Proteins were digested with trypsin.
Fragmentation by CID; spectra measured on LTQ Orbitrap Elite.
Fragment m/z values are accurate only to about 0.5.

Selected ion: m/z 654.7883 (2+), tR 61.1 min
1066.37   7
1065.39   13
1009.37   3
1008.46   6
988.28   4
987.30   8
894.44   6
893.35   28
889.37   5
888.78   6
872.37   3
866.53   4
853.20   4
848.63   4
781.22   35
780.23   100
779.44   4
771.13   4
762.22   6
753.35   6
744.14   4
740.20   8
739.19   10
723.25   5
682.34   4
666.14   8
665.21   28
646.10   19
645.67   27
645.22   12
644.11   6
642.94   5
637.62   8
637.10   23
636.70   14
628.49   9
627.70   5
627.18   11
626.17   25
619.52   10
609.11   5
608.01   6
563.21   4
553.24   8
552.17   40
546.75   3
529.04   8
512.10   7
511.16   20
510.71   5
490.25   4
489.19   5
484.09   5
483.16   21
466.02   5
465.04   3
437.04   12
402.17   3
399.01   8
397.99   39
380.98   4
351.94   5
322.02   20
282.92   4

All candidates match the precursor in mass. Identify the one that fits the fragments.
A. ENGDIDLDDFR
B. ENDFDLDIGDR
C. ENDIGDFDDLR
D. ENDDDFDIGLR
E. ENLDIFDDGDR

A.

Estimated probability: 0.99
Interpreted peaks:
y6	780.23
y4	552.17
b4-H2O	397.99
y6 isotope	781.22
y5	665.21
y7	893.35
precursor-H2O++	645.67
b6-H2O	626.17
y2	322.02
b5-H2O	511.16
y9	1065.39
y3	437.04
b6-H2O isotope	627.18
b7-H2O	739.19
b5	529.04
y4 isotope	553.24
y5 isotope	666.14
b9	987.30
y9 isotope	1066.37
b6	644.11
y6-H2O	762.22
y7 isotope	894.44
y8	1008.46
b3-H2O	282.92
b9 isotope	988.28
b8	872.37
y8 isotope	1009.37